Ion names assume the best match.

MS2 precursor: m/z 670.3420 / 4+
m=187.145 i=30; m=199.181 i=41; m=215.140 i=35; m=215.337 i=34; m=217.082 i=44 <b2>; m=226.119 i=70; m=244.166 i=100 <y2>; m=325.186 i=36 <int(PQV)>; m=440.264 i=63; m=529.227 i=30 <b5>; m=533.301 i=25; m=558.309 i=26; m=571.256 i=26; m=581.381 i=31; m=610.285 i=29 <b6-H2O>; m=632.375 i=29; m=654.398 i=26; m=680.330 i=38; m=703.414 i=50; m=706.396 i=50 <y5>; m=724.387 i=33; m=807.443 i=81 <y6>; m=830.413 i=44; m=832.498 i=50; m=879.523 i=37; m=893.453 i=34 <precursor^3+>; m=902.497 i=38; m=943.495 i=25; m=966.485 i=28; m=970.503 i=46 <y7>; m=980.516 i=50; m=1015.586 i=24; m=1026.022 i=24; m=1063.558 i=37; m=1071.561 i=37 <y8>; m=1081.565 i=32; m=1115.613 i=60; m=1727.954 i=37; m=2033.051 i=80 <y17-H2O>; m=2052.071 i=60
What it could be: {"TDSPQVPLTRPGETQTYTWYLPK": 0.90}
Elemental formula: C122H184N30O38
Calculated mass: 2677.3388 Da
Share of listed intensity explained: 34%
Bond coverage: 7 of 22
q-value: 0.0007
Protein match: ferroxidase (cp, Q7ZU12)
Position in protein: 854-876
Neutral mass: 2677.339 Da
Order not shown by the fragments: T1-D2, S3-Q5, V6-Q15, W19-L21, P22-K23

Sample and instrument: This sample is of Danio rerio origin. Recorded for this sample: material: regenerating mandible tissue. Cleavage enzyme: trypsin. Analysis was carried out on Q Exactive HF. Note that fragments of known charge are reported as if singly charged.